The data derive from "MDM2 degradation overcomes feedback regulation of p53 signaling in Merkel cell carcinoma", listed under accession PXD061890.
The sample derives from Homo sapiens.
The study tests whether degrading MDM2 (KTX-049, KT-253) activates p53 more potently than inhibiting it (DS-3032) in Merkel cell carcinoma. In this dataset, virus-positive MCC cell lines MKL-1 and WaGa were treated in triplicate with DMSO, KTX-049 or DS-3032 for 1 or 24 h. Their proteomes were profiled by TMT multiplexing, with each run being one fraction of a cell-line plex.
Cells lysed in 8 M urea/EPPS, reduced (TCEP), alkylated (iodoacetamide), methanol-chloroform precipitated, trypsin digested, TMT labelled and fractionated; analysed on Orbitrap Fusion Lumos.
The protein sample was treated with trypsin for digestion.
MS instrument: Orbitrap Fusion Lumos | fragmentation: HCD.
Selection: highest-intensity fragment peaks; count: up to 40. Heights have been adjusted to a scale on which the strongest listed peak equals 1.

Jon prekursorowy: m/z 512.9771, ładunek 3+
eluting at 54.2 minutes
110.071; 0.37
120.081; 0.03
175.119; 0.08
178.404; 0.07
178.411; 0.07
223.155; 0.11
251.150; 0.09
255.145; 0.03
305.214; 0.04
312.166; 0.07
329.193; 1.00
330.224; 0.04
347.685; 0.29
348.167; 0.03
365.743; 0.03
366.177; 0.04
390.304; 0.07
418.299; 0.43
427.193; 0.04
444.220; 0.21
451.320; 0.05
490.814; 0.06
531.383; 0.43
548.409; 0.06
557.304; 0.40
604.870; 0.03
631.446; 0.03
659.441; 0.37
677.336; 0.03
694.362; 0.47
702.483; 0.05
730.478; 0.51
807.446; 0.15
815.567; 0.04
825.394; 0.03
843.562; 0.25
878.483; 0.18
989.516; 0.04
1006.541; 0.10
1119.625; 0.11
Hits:
  [TMTpro]-LLQALHIDGPR (99%)
Modified residues: a TMTpro tag on the N-terminus | Chemical formula: C63[13C]7H118N18[15N]2O18 | Mass error: -0.9 ppm | Matched intensity: 94% | Bond coverage: 9 of 10 | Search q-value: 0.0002 | Taxon: Homo sapiens | Measured neutral mass: 1535.909 Da
Peak labels:
| m/z | ion |
|---|---|
| 110.071 | imm H |
| 175.119 | y1+ |
| 223.155 | internal LH-CO |
| 251.150 | internal LH |
| 255.145 | y2-NH3+ |
| 305.214 | whole tag |
| 312.166 | y3-NH3+ |
| 329.193 | y3+ |
| 347.685 | y6++ |
| 366.177 | internal HID |
| 390.304 | a1+ |
| 418.299 | b1+ |
| 427.193 | y4-NH3+ |
| 444.220 | y4+ |
| 490.814 | b6++ |
| 531.383 | b2+ |
| 557.304 | y5+ |
| 604.870 | b8++ |
| 631.446 | a3+ |
| 659.441 | b3+ |
| 677.336 | y6-NH3+ |
| 694.362 | y6+ |
| 702.483 | a4+ |
| 730.478 | b4+ |
| 807.446 | y7+ |
| 815.567 | a5+ |
| 843.562 | b5+ |
| 878.483 | y8+ |
| 989.516 | y9-NH3+ |
| 1006.541 | y9+ |
| 1119.625 | y10+ |